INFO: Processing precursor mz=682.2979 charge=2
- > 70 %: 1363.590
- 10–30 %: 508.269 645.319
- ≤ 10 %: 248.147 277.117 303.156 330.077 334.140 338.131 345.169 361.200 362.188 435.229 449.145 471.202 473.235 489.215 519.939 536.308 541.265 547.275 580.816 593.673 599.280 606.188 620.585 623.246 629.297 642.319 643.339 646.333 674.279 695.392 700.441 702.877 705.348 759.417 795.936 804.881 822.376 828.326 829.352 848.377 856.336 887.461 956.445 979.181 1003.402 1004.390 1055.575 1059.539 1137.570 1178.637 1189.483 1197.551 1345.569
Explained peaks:
361.200  y2
508.269  y3
887.461  y6
330.077  b3
606.188  b5
856.336  b7
1003.402  b8
1189.483  b9
435.229  y6-H2O(2+)
1363.590  p
334.140  int EGF
What it could be: {"C(+39.99)EGFELHFWR": "70%", "something unlisted": "30%"}
Precursor neutral mass: 1362.581 Da

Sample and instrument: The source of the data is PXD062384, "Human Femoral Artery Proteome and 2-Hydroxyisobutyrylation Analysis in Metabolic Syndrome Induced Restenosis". Sample: Homo sapiens. Digestion protease: trypsin. MS used: timsTOF Pro. The software merged each recognised isotope cluster into one peak at charge 1.